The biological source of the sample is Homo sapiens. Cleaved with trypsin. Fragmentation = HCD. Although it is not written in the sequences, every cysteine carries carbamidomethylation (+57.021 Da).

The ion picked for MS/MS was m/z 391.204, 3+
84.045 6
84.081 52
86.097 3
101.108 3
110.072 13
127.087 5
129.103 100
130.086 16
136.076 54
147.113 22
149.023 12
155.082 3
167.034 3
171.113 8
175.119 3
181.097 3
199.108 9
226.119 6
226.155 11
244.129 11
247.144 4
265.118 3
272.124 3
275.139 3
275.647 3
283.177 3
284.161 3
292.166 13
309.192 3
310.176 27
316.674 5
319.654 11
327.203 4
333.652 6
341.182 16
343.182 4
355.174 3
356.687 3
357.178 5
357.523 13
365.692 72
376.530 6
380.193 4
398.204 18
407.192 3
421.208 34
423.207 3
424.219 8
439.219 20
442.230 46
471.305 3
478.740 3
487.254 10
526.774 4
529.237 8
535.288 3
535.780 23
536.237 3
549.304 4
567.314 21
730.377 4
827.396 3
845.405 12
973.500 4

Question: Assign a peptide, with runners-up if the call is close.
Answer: TPKDYKEYK
Confidence: 99%

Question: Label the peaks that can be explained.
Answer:
ion	m/z
immonium E-H2O	84.045
immonium K-NH3	84.081
immonium K	101.108
y1-H2O	129.103
y1-NH3	130.086
immonium Y	136.076
y1	147.113
a2	171.113
b2-H2O	181.097
b2	199.108
int(PK)	226.155
int(KD)	244.129
y4-NH3²⁺	275.647
y4²⁺	284.161
y2-H2O	292.166
b3-H2O	309.192
y2	310.176
b3	327.203
int(PKD)	341.182
y5-H2O²⁺	356.687
y5-NH3²⁺	357.178
y8³⁺	357.523
y5²⁺	365.692
int(KDY)	407.192
y3-H2O	421.208
y6²⁺	423.207
b4-H2O	424.219
y3	439.219
b4	442.230
y7-NH3²⁺	478.740
y7²⁺	487.254
y8-H2O²⁺	526.774
int(KDYK)	535.288
y8²⁺	535.780
int(DYKE)	536.237
y4-H2O	549.304
y4	567.314
y5	730.377
y6-H2O	827.396
y6	845.405
y7	973.500